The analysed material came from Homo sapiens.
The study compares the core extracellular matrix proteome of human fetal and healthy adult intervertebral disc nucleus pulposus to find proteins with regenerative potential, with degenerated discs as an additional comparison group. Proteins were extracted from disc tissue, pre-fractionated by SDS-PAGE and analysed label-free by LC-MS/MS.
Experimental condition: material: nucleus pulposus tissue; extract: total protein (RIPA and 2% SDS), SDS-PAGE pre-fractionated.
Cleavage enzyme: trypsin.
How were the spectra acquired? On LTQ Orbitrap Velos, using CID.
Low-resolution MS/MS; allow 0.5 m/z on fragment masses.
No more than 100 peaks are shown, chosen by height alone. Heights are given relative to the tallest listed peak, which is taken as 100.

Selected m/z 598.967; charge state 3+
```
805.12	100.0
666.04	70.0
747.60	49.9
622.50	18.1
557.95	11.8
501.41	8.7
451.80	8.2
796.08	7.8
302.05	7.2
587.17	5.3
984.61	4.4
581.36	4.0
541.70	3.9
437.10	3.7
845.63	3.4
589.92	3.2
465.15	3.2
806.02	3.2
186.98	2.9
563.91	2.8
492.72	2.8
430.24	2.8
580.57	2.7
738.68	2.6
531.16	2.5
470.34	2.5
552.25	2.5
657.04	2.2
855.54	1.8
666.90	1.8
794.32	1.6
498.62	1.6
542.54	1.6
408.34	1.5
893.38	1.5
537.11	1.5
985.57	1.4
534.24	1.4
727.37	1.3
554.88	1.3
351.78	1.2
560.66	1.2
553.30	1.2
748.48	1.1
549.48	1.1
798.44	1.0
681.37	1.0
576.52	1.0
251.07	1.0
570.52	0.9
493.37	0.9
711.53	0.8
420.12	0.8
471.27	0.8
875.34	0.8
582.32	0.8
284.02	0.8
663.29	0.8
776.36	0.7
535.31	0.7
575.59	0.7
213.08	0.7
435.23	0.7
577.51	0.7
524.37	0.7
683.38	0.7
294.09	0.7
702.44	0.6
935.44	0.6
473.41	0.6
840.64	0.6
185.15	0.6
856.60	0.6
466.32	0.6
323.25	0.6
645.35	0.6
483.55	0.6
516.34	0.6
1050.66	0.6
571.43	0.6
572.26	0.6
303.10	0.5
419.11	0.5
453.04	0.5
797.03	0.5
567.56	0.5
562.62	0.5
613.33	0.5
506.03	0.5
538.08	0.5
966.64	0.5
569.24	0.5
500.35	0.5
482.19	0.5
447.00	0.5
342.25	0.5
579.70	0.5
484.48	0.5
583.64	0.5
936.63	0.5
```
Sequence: DADYSELVSIGSKPSAR
Confidence: 0.99
Calculated monoisotopic mass: 1793.8796 Da
Intensity explained: 72%
Protein match: Collagen alpha-1(XIV) chain (COL14A1, Q05707)
Position in protein: 1171-1187
Taxon: Homo sapiens
Neutral mass: 1793.879 Da
Residues whose order the peaks leave open: D1-A2, S9-K13, P14-R17
Ions assigned:
- b2+, 186.98
- b3+, 302.05
- y4+, 430.24
- a4+, 437.10
- y9++, 451.80
- b4+, 465.15
- b4+ M+1, 466.32
- y10++, 501.41
- b5+, 552.25
- b5+ M+1, 553.30
- y11++, 557.95
- y12++, 622.50
- y13++, 666.04
- y14++, 747.60
- y15++, 805.12